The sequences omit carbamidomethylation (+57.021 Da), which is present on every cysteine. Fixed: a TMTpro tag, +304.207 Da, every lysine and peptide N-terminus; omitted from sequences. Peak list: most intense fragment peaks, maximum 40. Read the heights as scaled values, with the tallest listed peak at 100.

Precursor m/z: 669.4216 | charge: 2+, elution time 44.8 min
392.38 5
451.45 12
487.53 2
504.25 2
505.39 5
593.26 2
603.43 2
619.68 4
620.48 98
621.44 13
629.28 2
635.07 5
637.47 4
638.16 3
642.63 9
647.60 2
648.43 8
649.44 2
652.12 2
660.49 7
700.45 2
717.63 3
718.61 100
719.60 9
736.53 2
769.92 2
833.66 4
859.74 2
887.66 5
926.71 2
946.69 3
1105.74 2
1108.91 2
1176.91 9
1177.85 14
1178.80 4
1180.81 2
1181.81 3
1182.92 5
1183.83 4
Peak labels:
m/z 451.45: y1 +K
m/z 718.61: y4 +PGL
m/z 833.66: y5 +D
m/z 946.69: y6 +I
m/z 392.38: b1 +S
m/z 505.39: b2 +I
m/z 620.48: b3 +D
m/z 717.63: b4 +P
m/z 887.66: b6 +GL
m/z 859.74: a6
m/z 660.49: prec-H2O 2+
m/z 719.60: y4 isotope
Proposed peptide: SIDPGLK
Conf.: 0.60
Other possibilities: SLDPGLK (prob. 0.40)
Precursor neutral mass: 1336.829 Da

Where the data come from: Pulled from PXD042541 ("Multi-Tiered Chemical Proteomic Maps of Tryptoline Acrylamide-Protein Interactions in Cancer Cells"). This one is from Homo sapiens. Human cancer cells treated with alkynylated stereoprobes; labelled proteins enriched and analysed by multiplexed chemoproteomic LC-MS/MS on Orbitrap Fusion/Eclipse. Conditions of this sample: strain: Ramos; material: cells. The protease here was trypsin. The data were collected using CID fragmentation. Fragment tolerance: 0.5 m/z.